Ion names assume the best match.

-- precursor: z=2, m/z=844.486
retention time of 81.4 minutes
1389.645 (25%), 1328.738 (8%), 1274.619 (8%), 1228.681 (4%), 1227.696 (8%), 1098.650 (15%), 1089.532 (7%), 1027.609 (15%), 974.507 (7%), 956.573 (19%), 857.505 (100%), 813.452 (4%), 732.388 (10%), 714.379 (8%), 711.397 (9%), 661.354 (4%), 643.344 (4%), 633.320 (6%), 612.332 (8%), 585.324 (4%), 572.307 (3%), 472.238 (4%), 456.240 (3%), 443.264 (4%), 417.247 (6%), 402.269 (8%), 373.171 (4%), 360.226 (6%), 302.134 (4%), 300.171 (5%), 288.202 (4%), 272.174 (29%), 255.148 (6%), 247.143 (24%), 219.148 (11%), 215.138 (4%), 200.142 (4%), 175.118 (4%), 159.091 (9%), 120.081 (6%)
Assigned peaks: 402.269 -> y4, 857.505 -> y9, 956.573 -> y10, 1027.609 -> y11, 1098.650 -> y12, 1227.696 -> y13, 1328.738 -> y14, 247.143 -> b2, 360.226 -> b3, 661.354 -> b6, 732.388 -> b7, 443.264 -> b4-18, 572.307 -> b5-18, 643.344 -> b6-18, 714.379 -> b7-18, 813.452 -> b8-18, 219.148 -> a2, 215.138 -> internal LT, 302.134 -> internal TEA, 373.171 -> internal TEAA, 456.240 -> internal PGTTV, 120.081 -> Imm-F
Candidates:
1. VFLTEAAVPGTTVGVVK	0.99
PTMs: none
Calculated mass: 1686.9556 Da
Intensity explained: 65%
Bonds covered: 8 of 16
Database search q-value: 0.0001
Apparently also in the isolation window: WIDGQDSEELVELR (2+), giving 175.118 -> y1, 288.202 -> y2, 300.171 -> b2, 417.247 -> y3, 974.507 -> y8, 1089.532 -> y9, 1274.619 -> y11, 1389.645 -> y12

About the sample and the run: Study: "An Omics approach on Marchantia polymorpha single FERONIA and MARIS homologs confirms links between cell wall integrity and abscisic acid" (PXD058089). Sample: Marchantia polymorpha. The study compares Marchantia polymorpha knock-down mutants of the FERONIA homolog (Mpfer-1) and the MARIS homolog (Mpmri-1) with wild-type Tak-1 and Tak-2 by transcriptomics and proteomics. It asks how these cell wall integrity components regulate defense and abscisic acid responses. Conditions of this sample: run type: fraction series; material: thallus with rhizoids; pooled conditions: Tak-1, Tak-2, Mpfer-1, Mpmri-1; extract: strong cation exchange fractionation; fraction: SCX fraction 6. Enzyme used for proteolysis: trypsin. Acquisition details: instrument Q Exactive Plus, fragmentation HCD.